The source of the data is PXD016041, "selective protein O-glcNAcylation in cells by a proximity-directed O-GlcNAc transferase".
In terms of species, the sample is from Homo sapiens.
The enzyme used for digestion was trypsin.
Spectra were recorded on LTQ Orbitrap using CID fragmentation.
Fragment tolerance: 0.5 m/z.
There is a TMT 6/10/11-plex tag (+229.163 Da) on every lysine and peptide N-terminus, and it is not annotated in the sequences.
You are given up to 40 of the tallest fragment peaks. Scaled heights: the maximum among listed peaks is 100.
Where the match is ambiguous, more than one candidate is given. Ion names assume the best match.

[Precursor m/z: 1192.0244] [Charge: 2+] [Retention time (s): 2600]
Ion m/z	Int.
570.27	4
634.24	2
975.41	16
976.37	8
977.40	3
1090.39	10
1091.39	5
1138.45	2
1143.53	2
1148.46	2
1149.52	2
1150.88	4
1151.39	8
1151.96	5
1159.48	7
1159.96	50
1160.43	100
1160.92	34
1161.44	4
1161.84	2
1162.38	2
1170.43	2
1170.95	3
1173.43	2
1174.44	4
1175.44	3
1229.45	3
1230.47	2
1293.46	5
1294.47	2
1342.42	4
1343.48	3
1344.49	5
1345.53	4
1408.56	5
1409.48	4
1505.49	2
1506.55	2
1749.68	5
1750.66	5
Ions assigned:
ion	m/z
b3	634.24
y9	975.41
y9 isotope	976.37
y10	1090.39
y10 isotope	1091.39
b7-H2O	1160.43
b8	1293.46
b8 isotope	1294.47
y12	1342.42
y12 isotope	1343.48
b9	1408.56
b9 isotope	1409.48
y15	1749.68
y15 isotope	1750.66
Peptide call: M(+15.99)EQPFYHDDSYTATGYGR [90%]
Backbone bonds with an ion: 4 of 17
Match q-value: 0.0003
Source protein: Transcription factor JunB (JUNB, P17275)
Precursor neutral mass: 2382.034 Da
Order not shown by the fragments: M1-Q3, P4-Y6, H7-D8, S10-R18